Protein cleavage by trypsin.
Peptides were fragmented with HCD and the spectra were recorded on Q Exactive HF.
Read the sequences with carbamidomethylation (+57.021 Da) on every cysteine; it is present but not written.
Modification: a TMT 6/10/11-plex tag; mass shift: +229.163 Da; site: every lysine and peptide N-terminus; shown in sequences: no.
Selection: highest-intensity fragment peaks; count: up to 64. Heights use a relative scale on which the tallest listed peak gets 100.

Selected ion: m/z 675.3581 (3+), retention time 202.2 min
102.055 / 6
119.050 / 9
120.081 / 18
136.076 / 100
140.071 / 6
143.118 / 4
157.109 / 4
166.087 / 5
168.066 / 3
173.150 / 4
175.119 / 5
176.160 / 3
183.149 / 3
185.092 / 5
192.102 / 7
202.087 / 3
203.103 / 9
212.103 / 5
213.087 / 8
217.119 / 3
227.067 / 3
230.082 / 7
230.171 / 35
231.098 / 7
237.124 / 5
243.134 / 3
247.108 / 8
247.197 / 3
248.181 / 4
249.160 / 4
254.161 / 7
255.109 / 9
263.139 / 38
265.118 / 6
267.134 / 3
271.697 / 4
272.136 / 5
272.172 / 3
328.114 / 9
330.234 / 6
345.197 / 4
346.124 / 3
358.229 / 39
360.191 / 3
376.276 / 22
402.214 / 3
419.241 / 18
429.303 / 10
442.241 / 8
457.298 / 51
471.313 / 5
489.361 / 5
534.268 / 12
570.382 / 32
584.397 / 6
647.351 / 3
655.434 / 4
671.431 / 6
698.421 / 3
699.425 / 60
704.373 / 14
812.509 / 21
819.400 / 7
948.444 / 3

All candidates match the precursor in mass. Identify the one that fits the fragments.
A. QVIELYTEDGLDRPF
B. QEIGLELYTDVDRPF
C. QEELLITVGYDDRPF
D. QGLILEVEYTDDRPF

A

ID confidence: 99%
Fragment matches:
102.055	imm. E
120.081	imm. F
136.076	imm. Y
166.087	y1
203.103	internal TE-CO
213.087	internal TE-H2O
230.171	intact tag
231.098	internal TE
237.124	internal YT-CO
243.134	internal IE
247.108	internal YT-H2O
254.161	internal RP
263.139	y2
265.118	internal YT
272.136	internal DR
328.114	internal TED-H2O
330.234	a1
346.124	internal TED
358.229	b1
402.214	y3-NH3
419.241	y3
429.303	a2
442.241	internal GLDR
457.298	b2
534.268	y4
570.382	b3
647.351	y5
671.431	a4
699.425	b4
704.373	y6
812.509	b5
819.400	y7
948.444	y8